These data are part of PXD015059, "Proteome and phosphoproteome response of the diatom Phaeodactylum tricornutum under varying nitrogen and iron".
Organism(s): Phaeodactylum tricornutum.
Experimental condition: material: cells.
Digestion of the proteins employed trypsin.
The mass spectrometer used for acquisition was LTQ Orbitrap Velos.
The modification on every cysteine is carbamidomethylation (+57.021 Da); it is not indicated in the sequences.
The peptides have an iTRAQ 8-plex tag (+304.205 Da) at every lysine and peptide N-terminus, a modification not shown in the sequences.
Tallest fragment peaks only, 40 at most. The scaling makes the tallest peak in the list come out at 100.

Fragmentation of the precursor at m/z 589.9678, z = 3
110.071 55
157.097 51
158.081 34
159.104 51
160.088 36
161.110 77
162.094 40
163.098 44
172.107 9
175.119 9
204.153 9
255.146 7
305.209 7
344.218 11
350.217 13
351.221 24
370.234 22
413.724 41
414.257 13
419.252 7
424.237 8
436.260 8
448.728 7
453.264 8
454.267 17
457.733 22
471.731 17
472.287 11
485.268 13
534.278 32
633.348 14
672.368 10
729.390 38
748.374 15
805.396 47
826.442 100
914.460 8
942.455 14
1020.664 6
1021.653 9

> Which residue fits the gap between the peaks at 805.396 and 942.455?
The gap comes to 137.059. The residue that fits is histidine (H), residue mass 137.059.

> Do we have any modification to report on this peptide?
Yes, deamidation on N4.

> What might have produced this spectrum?
- NDVN(+0.98)GHPGAESLPR 0.99

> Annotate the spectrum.
175.119 -> y1, 472.287 -> y4, 672.368 -> y6, 729.390 -> y7, 826.442 -> y8, 413.724 -> y8^2, 419.252 -> b1, 534.278 -> b2, 633.348 -> b3, 748.374 -> b4, 805.396 -> b5, 942.455 -> b6, 471.731 -> b6^2, 255.146 -> y2-NH3, 914.460 -> a6, 110.071 -> H immonium, 305.209 -> tag ion